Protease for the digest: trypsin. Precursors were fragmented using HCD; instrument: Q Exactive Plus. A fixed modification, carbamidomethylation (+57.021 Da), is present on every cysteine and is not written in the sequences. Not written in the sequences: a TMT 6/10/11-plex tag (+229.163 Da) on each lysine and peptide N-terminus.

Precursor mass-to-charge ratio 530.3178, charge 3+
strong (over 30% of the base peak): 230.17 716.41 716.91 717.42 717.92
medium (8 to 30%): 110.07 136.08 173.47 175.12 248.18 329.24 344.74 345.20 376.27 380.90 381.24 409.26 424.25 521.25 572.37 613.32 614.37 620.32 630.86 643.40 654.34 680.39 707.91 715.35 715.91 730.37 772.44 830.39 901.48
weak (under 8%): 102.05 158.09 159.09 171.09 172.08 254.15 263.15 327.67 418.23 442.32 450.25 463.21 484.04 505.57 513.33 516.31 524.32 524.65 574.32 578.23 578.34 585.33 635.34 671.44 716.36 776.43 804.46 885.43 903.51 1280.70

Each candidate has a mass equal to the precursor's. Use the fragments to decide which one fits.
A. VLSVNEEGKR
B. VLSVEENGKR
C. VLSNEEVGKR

C, i.e. VLSNEEVGKR. The b and y ions that match come to 7 for A, 6 for B and 11 for C.

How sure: confident, 99%
Explained peaks: y1 175.12 | y4 2+ 344.74 | y5 2+ 409.26 | y8 2+ 574.32 | y9 2+ 630.86 | b1 329.24 | b2 442.32 | b4 643.40 | b5 772.44 | b6 901.48 | b9 2+ 707.91 | y1-NH3 158.09 | y3-NH3 572.37 | y4-NH3 671.44 | precursor-H2O 3+ 524.32 | precursor-NH3 3+ 524.65 | immonium E 102.05 | tag ion 230.17